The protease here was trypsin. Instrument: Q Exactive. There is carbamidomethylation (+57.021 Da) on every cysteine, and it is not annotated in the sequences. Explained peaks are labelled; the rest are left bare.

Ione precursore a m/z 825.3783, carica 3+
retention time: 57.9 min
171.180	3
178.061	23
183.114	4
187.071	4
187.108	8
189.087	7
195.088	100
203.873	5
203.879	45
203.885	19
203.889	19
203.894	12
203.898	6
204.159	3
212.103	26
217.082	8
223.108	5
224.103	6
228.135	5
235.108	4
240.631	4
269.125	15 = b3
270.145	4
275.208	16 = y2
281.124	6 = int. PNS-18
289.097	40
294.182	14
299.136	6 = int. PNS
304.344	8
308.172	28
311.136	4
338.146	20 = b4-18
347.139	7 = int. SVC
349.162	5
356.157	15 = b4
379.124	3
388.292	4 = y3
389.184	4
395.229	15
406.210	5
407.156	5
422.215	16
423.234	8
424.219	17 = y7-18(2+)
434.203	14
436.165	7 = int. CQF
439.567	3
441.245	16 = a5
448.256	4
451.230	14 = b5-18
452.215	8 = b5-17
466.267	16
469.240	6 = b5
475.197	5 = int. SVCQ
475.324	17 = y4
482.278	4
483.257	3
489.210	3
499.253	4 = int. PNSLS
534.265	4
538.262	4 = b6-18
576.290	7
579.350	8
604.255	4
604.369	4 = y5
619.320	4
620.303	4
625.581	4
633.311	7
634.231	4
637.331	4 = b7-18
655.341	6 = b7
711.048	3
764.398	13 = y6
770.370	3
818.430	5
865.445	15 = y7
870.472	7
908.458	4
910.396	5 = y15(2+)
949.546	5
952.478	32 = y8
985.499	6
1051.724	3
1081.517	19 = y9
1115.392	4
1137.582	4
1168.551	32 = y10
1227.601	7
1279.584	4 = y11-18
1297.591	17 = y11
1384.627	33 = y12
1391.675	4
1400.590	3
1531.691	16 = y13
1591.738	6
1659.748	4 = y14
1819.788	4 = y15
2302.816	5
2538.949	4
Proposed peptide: GPNSLSVCQFSESESTCESLKK [almost certain, 99%]
Monoisotopic mass: 2473.1101 Da | Precursor error: +1.2 ppm | Matched intensity: 38% | Bonds covered: 17 of 21 | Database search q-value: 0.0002